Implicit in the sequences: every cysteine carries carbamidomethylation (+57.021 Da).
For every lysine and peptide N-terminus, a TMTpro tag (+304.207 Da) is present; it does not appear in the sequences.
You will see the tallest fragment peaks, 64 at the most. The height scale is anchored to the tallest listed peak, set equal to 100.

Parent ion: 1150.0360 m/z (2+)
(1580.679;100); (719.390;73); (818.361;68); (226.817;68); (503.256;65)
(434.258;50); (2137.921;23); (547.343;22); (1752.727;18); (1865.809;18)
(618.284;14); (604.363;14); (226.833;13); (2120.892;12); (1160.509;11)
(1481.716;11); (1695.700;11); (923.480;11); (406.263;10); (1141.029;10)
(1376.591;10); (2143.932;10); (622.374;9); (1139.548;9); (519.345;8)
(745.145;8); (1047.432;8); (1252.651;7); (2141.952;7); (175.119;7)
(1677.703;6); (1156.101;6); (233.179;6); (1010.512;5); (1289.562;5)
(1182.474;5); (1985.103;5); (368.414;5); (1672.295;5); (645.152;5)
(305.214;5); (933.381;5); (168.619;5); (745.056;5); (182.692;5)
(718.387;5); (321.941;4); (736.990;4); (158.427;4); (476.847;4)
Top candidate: EIGN[+0.9840]GFSELNDAEDQAER 0.99
Modified residues: deamidation on N4 | Chemical formula: C89[13C]7H148N24[15N]2O39 | Mass error: +0.1 ppm | Matched intensity: 72% | Bond coverage: 13 of 17 | Observed mass: 2298.057 Da | Order taken from the database: G5-F6, A12-E13, Q15-E17
Identified fragments: 1580.679 y14; 719.390 b4; 818.361 y7; 503.256 y4; 434.258 b1; 547.343 b2; 1752.727 y16; 1865.809 y17; 618.284 y5; 604.363 b3; 1160.509 y10; 1481.716 b11; 1695.700 y15; 923.480 b6; 406.263 a1; 1141.029 precursor-H2O 2+; 1376.591 y12; 1139.548 b8; 519.345 a2; 1047.432 y9; 1252.651 b9; 175.119 y1; 1677.703 y15-H2O; 1010.512 b7; 1289.562 y11; 305.214 cleaved tag; 933.381 y8

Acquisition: The protein sample was treated with trypsin for digestion. Run on Orbitrap Fusion Lumos.